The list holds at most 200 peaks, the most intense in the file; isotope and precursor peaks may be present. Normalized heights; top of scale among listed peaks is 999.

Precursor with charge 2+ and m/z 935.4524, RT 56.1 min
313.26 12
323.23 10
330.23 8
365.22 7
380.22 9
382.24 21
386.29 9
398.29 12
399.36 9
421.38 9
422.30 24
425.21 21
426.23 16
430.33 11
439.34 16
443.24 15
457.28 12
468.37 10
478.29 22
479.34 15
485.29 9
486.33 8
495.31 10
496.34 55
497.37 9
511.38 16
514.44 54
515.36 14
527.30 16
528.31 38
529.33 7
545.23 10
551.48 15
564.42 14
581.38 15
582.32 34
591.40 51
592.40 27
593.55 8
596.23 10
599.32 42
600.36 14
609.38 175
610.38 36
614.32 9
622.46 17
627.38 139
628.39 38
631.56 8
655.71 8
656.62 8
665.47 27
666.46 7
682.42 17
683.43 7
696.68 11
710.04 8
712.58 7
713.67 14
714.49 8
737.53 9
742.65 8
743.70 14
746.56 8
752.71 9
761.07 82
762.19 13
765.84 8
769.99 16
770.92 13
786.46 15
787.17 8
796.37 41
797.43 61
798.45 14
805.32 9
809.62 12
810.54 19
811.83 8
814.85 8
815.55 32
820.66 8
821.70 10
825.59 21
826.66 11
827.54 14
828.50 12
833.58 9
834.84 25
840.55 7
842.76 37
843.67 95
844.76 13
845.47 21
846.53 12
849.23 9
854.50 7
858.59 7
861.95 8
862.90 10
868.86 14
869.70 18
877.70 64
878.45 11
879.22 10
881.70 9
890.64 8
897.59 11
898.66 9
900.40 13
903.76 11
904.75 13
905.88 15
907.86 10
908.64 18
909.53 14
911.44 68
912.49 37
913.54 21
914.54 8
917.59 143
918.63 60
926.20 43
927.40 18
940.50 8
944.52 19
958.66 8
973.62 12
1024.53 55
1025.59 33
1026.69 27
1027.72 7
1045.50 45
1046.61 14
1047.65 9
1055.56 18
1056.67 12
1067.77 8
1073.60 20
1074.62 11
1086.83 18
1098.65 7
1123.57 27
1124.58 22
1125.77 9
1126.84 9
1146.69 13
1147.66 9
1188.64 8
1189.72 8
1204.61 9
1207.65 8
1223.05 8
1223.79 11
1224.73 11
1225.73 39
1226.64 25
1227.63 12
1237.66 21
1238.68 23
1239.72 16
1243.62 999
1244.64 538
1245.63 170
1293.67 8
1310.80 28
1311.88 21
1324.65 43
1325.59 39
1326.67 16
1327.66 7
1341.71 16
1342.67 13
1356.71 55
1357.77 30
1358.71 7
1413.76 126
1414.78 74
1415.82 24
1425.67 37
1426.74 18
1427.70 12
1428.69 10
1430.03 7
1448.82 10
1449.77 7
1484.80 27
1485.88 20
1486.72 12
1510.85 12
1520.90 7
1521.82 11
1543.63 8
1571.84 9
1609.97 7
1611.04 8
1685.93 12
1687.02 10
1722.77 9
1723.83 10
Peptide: AIGGSAGLPTTFDMESTSK, probability 99%
Precursor error: +4.1 ppm
Matched intensity: 46%
Bond coverage: 8 of 18
Observed mass: 1868.890 Da
Order not fixed by the main ion series: A1-I2, G3-S5, P9-T10, T11-F12, D13-E15, S16-K19
Assigned peaks:
y4 422.30
b7-H2O 496.34
b7-H2O isotope 497.37
a8 599.32
b8-H2O 609.38
b8 627.38
b8 isotope 628.39
y7 797.43
y7 isotope 798.45
b10 825.59
b10 isotope 826.66
y17 2+ 843.67
y9 1045.50
y9 isotope 1046.61
b12 1073.60
b12 isotope 1074.62
y11-H2O 1225.73
y11 1243.62
y11 isotope 1244.64
y12 1356.71
y12 isotope 1357.77
y13 1413.76
y13 isotope 1414.78
y14 1484.80
y14 isotope 1485.88

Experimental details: Recorded for this sample: medium: YCFA medium. Enzymatic digestion was performed using trypsin. Frag. method: CID. Fragment masses are of low resolution, good to about 0.5 m/z.